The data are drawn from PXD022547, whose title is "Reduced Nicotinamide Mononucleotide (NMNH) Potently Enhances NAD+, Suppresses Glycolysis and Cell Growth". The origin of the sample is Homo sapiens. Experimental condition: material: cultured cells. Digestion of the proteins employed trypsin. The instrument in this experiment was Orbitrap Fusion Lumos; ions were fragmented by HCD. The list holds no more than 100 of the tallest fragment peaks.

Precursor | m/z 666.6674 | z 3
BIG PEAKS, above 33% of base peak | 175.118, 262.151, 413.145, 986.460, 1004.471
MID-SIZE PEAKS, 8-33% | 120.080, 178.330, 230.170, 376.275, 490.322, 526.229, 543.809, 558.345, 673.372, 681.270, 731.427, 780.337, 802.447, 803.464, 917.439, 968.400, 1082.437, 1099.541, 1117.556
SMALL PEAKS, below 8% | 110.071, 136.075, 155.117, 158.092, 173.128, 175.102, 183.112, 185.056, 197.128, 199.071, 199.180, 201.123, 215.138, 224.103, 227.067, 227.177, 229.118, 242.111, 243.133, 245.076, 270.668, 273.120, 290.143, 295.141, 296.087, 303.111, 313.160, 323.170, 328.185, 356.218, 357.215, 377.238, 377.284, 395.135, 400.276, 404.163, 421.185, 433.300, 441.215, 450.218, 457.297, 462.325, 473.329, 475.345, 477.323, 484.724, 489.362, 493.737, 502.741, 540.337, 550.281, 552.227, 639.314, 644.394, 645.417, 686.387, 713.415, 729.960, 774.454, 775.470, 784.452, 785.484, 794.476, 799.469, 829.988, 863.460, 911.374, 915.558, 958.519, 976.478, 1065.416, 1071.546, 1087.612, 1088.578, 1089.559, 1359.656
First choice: (tmt)-GLGTDEDSLIEIIC(triox)SR (prob. 0.90)
Calculated mass: 1996.9826 Da; Neutral mass: 1996.980 Da; Order not fixed by the main ion series: G1-L2, E6-D7, I10-E11
Peak annotations: 158.092 = y1-NH3 | 173.128 = int(SL-CO) | 175.118 = y1 | 183.112 = int(SL-H2O) | 199.180 = int(LI-CO) | 201.123 = int(SL) | 215.138 = int(IE-CO) | 227.067 = int(DE-H2O) | 227.177 = int(LI) | 230.170 = whole tag | 243.133 = int(IE) | 245.076 = int(DE) | 262.151 = y2 | 356.218 = int(LIE) | 395.135 = y3-H2O | 400.276 = b2 | 413.145 = y3 | 457.297 = b3 | 526.229 = y4 | 540.337 = b4-H2O | 558.345 = b4 | 639.314 = y5 | 673.372 = b5 | 917.439 = b7 | 976.478 = a8 | 986.460 = b8-H2O | 1004.471 = b8 | 1089.559 = a9 | 1099.541 = b9-H2O | 1117.556 = b9
Likely interfering peptide: (tmt)-FIPGSALNGMVEMMDR (3+), giving 290.143 = y2 | 421.185 = y3 | 490.322 = b2 | 552.227 = y4 | 644.394 = b4 | 681.270 = y5 | 731.427 = b5 | 780.337 = y6 | 911.374 = y7 | 968.400 = y8 | 1082.437 = y9